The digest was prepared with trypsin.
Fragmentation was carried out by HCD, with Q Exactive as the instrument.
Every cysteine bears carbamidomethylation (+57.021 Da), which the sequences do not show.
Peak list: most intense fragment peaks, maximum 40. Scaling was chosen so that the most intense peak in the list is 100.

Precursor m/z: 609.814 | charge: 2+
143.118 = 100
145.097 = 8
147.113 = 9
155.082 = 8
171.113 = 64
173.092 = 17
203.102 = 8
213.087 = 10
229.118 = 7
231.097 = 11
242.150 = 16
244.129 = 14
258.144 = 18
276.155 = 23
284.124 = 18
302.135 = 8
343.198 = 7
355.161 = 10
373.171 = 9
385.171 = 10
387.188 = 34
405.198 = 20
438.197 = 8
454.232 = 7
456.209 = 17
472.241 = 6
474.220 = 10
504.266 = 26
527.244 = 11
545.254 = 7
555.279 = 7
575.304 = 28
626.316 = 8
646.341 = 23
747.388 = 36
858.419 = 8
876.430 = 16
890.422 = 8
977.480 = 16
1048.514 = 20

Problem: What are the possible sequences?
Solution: AVATETAAVEEK (confidence 0.99)

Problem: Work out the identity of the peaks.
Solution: 143.12 = a2; 145.10 = internal-AT-CO; 147.11 = y1; 155.08 = internal-AT-H2O; 171.11 = b2; 173.09 = internal-AT; 203.10 = internal-TE-CO; 213.09 = internal-TE-H2O; 229.12 = internal-VE; 231.10 = internal-TE; 242.15 = b3; 244.13 = internal-TAA; 258.14 = y2-H2O; 276.16 = y2; 284.12 = internal-ATE-H2O; 302.14 = internal-ATE; 343.20 = b4; 373.17 = internal-ETAA; 387.19 = y3-H2O; 405.20 = y3; 454.23 = b5-H2O; 472.24 = b5; 504.27 = y4; 555.28 = b6-H2O; 575.30 = y5; 626.32 = b7-H2O; 646.34 = y6; 747.39 = y7; 858.42 = y8-H2O; 876.43 = y8; 977.48 = y9; 1048.51 = y10

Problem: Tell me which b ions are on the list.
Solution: b2, b3, b4 and b5.